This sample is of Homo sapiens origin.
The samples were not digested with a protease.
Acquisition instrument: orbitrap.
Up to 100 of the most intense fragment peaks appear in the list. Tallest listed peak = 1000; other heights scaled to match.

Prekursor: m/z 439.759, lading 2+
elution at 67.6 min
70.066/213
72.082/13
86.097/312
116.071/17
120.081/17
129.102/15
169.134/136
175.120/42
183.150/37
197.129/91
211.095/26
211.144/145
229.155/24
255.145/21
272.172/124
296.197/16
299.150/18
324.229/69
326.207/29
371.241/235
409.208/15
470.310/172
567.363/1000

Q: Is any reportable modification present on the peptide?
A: Yes. On the peptide: cyclisation to pyroglutamate on the N-terminus.

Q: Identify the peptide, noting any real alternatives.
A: (pyro)-QSIPVVPR
Reliability: 99%

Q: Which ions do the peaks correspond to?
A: [(70.066, "Imm-P"), (72.082, "Imm-V"), (86.097, "Imm-L/I"), (169.134, "int. PV-CO"), (175.120, "y1"), (183.150, "int. IP-CO"), (197.129, "int. PV"), (211.144, "int. IP"), (255.145, "y2-NH3"), (272.172, "y2"), (296.197, "int. PVV"), (371.241, "y3"), (409.208, "b4"), (470.310, "y4"), (567.363, "y5")]

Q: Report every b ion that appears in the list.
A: b4.

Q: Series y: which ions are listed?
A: y1, y2, y3, y4 and y5.